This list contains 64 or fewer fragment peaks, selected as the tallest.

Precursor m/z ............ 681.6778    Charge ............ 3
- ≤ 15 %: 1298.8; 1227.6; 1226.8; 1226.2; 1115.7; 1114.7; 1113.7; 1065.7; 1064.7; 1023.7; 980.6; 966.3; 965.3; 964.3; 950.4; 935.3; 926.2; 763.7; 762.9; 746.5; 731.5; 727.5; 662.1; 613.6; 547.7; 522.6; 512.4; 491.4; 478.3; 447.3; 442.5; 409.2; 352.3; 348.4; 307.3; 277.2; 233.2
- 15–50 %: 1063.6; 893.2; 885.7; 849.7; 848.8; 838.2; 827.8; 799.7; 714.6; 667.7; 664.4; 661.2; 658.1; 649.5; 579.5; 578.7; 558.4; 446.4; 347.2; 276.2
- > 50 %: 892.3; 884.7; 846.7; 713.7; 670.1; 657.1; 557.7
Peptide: FGFPEGSVELYAEK[Carbamyl]VATR
Confidence: 90%
Lower-ranked matches: none close
Mods: carbamylation on K14 | Formula: C93H139N23O29 | Precursor error: +0.3 ppm | Matched intensity: 38% | Backbone bonds with an ion: 11 of 17 | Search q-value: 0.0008 | Measured neutral mass: 2042.012 Da
Explained peaks: 276.2 [y2], 347.2 [y3], 352.3 [b3], 409.2 [y7++], 446.4 [y4], 447.3 [y4 isotope], 547.7 [y9++], 649.5 [b12++], 661.2 [y11++], 713.7 [b13++], 746.5 [y6], 799.7 [b14++], 846.7 [y15++], 848.8 [b15++], 884.7 [b16++], 926.2 [b17-H2O++], 935.3 [b17++], 950.4 [b9], 980.6 [y8], 1063.6 [b10], 1064.7 [b10 isotope], 1226.8 [b11]

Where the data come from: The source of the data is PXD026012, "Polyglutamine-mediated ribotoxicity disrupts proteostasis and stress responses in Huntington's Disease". Organisms in this study: Homo sapiens and Mus musculus. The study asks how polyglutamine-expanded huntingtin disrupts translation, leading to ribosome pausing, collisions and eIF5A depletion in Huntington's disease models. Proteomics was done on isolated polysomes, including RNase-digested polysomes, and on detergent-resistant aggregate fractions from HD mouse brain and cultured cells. Recorded for this sample: method: CID, ion trap MS/MS peak list (MaxQuant). For digestion, trypsin was used. Low-resolution MS/MS; allow 0.5 m/z on fragment masses.